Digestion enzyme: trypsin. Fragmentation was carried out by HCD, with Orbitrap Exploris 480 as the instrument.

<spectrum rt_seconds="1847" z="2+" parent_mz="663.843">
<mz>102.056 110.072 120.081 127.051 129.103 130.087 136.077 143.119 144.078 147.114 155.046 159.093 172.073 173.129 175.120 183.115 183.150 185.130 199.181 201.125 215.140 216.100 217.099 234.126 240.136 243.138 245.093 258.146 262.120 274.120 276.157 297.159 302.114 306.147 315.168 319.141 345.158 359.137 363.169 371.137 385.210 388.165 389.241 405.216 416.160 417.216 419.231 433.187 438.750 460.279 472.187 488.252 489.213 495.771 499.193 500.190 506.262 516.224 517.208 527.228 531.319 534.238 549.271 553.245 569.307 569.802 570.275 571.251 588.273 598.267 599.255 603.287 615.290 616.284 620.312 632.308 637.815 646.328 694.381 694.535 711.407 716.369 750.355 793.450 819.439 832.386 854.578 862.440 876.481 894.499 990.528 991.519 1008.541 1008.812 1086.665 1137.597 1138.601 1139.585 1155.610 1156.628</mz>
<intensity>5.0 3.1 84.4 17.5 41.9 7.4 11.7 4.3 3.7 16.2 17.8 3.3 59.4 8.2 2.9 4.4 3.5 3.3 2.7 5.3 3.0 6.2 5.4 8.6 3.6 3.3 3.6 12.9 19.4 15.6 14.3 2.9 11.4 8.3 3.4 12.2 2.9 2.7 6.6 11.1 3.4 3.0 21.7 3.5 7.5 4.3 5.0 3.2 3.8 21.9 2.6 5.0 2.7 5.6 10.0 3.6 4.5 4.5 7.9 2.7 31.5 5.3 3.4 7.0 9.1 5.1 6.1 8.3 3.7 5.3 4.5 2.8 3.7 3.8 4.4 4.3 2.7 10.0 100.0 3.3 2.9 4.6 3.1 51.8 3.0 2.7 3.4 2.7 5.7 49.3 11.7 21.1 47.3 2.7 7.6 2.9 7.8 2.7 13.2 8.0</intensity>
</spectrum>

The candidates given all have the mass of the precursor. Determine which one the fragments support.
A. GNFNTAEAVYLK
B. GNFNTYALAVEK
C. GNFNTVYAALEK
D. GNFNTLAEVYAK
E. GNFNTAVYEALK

Choice C (GNFNTVYAALEK). How many b and y ions match? 9 for A, 10 for B, 14 for C, 9 for D and 10 for E.

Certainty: near certain
Ions assigned:
mz,ion
102.056,imm(E)
120.081,imm(F)
129.103,y1-H2O
130.087,y1-NH3
136.077,imm(Y)
144.078,a2
147.114,y1
155.046,b2-NH3
172.073,b2
173.129,internal TV-CO
183.115,internal TV-H2O
185.130,internal AL
201.125,internal TV
215.140,internal LE-CO
216.100,internal NT
234.126,internal NF-CO
243.138,internal LE
258.146,y2-H2O
262.120,internal NF
276.157,y2
297.159,internal NTV-H2O
302.114,b3-NH3
306.147,internal YAA
315.168,internal NTV
319.141,b3
345.158,internal FNT-H2O
363.169,internal FNT
385.210,internal AALE
389.241,y3
405.216,internal VYAA
416.160,b4-NH3
419.231,internal YAAL
433.187,b4
438.750,y8-H2O++
460.279,y4
495.771,y9-H2O++
516.224,b5-H2O
517.208,b5-NH3
531.319,y5
534.238,b5
569.307,y10-H2O++
569.802,y10-NH3++
615.290,b6-H2O
694.381,y6
793.450,y7
876.481,y8-H2O
894.499,y8
990.528,y9-H2O
991.519,y9-NH3
1008.541,y9
1137.597,y10-H2O
1155.610,y10